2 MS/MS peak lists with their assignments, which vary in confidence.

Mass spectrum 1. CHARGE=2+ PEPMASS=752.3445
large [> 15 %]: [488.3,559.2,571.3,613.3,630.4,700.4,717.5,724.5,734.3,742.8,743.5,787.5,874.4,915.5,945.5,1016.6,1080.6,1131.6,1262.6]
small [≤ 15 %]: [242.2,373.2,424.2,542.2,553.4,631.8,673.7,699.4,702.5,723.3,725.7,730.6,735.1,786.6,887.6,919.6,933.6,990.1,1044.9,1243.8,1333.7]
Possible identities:
1. [Carbamidomethyl]-LAMDAASSEFYNK (prob. 80%)
2. none of these (prob. 20%)
Ions assigned: 1262.6 = y11, 874.4 = y7, 945.5 = y8, 1131.6 = y10, 787.5 = y6, 630.4 = b6, 1016.6 = y9, 1080.6 = b10, 743.5 = parent-H2O++, 571.3 = y4, 559.2 = b5, 717.5 = b7, 700.4 = y5, 488.3 = b4, 915.5 = b9-H2O, 242.2 = b2, 424.2 = y3, 1333.7 = y12, 699.4 = b7-H2O, 933.6 = b9, 786.6 = b8-H2O, 373.2 = b3, 631.8 = y11++, 553.4 = y4-H2O

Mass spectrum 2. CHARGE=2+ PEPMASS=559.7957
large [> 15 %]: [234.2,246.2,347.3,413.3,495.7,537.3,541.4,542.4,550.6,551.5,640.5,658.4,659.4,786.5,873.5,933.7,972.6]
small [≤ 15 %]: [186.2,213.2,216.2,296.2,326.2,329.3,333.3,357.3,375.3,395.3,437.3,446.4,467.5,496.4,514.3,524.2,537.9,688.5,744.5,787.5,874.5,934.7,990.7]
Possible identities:
1. [Carbamidomethyl]-AGFKPGEEVK (prob. 85%)
2. none of these (prob. 15%)
Modifications: carbamidomethylation on the N-terminus; Error: +0.1 ppm; Bond coverage: 6 of 9; Organism: Bacillus subtilis
Ions assigned: 658.4 = y6, 541.4 = b5-NH3, 873.5 = b8, 786.5 = y7, 972.6 = b9 or y9-H2O, 246.2 = y2, 659.4 = y6 isotope, 542.4 = b5-NH3 isotope, 933.7 = y8, 640.5 = y6-H2O, 990.7 = y9, 186.2 = b2, 357.3 = y3-H2O, 437.3 = b8++, 874.5 = b8 isotope, 787.5 = y7 isotope, 744.5 = b7, 934.7 = y8 isotope, 467.5 = y8++, 375.3 = y3, 333.3 = b3

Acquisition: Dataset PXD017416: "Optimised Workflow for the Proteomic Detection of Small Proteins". Biological source: Bacillus subtilis subsp. subtilis str. 168. Cells sonicated; optional small-protein enrichment on 8.5 nm pore styrene-divinylbenzene resin; TCEP/iodoacetamide; digestion with trypsin, Lys-C or Arg-C (RapiGest in main experiment); C18 tips; nanoLC C18 20 cm; top20 CID on Orbitrap Elite or top10 HCD on Q Exactive. Conditions of this sample: strain: 168 trp+; material: cells; extract: trypsin digest; method: LTQ Orbitrap Elite, CID. Enzyme used for proteolysis: trypsin. Fragmented by CID. Fragment m/z values are accurate only to about 0.5.